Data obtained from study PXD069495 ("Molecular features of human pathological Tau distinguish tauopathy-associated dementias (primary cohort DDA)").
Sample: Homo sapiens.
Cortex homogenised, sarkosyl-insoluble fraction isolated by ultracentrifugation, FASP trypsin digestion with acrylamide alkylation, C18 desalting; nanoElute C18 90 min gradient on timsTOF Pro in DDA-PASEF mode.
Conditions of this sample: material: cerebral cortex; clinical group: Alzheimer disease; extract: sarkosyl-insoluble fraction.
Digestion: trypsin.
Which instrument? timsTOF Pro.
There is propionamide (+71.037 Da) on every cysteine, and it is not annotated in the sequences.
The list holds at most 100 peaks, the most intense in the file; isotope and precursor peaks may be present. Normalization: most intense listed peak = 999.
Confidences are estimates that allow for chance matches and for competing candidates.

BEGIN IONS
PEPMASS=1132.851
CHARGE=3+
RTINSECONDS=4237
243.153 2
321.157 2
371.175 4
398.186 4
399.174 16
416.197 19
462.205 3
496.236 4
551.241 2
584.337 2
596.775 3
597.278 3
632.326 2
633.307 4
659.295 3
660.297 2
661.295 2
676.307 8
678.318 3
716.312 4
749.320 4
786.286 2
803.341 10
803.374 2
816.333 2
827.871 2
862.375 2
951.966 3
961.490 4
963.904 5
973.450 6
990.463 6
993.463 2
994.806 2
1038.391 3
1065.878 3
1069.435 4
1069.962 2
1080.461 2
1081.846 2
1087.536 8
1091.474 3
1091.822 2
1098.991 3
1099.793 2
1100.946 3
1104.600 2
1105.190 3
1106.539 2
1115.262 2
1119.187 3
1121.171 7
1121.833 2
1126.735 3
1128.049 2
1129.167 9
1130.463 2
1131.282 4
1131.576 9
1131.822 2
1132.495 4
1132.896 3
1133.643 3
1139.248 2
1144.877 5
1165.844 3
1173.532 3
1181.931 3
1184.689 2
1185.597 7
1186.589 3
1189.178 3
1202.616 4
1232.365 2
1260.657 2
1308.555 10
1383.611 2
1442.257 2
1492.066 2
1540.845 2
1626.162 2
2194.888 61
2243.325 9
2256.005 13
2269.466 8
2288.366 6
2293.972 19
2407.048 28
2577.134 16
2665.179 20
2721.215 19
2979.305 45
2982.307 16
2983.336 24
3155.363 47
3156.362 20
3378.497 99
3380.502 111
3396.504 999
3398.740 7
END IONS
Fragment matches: 321.157 [y2]; 398.186 [b3-H2O]; 399.174 [b3-NH3]; 416.197 [b3]; 596.775 [y9^2+]; 597.278 [y9^2+ 13C]; 659.295 [b5-NH3]; 660.297 [b5-NH3 13C]; 676.307 [b5]; 716.312 [b6-NH3]; 803.341 [b7-NH3]; 862.375 [y14^2+]; 973.450 [b9-NH3]; 990.463 [b9]; 1069.435 [y18^2+]; 1185.597 [b11-NH3]; 1202.616 [b11]; 2194.888 [y19]; 2293.972 [y20]; 2407.048 [y21]; 2577.134 [y23]; 2721.215 [y25]; 3155.363 [y28]; 3156.362 [y28 13C]; 3396.504 [parent]
What it could be:
1. QICPYGSGIIVGPDDSAVDMDECKEPDVCK | 60%
Observed mass: 3395.531 Da